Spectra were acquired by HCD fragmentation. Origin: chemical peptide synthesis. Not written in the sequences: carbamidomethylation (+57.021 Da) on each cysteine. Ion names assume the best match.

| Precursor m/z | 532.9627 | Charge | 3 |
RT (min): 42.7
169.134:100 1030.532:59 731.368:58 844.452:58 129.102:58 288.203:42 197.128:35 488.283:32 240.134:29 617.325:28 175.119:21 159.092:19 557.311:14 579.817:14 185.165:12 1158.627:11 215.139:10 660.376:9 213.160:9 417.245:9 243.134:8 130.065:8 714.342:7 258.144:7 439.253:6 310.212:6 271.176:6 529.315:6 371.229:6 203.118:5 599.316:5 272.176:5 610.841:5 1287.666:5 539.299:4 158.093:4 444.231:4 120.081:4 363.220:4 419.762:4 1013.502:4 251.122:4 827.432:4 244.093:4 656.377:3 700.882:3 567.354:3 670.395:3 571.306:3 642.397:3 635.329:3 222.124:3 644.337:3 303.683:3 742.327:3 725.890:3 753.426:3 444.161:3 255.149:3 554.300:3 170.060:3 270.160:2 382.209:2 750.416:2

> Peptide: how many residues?
13 residues in total.

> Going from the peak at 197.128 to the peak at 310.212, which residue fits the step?
Spacing 113.084 -> leucine or isoleucine (L/I), residue mass 113.084.

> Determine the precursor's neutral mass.
1595.866 Da, which is the difference m/z − 1.00728 multiplied by 3.

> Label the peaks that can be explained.
a2 = 169.134; y8 = 1030.532; y6 = 731.368; y7 = 844.452; y2 = 288.203; b2 = 197.128; y4 = 488.283; internal EK-H2O = 240.134; y5 = 617.325; y1 = 175.119; imm. W = 159.092; internal LEKW = 557.311; y9++ = 579.817; internal VL-CO = 185.165; y9 = 1158.627; internal LE-CO = 215.139; internal VL = 213.160; y3 = 417.245; internal LE = 243.134; y6-NH3 = 714.342; internal EK = 258.144; b4 = 439.253; b3 = 310.212; y2-NH3 = 271.176; internal LEK = 371.229; y5-H2O = 599.316; y10 = 1287.666; y1-NH3 = 158.093; y8-NH3 = 1013.502; y7-NH3 = 827.432; internal NE = 244.093; y11++ = 700.882; b5 = 567.354; y9-NH3++ = 571.306; y10-H2O++ = 635.329; y10++ = 644.337; b6 = 753.426; y12++ = 750.416

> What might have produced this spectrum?
PVLEKWLNEAELR - 0.99

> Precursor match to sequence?
A theoretical m/z of 532.9630 puts the error at -0.5 ppm.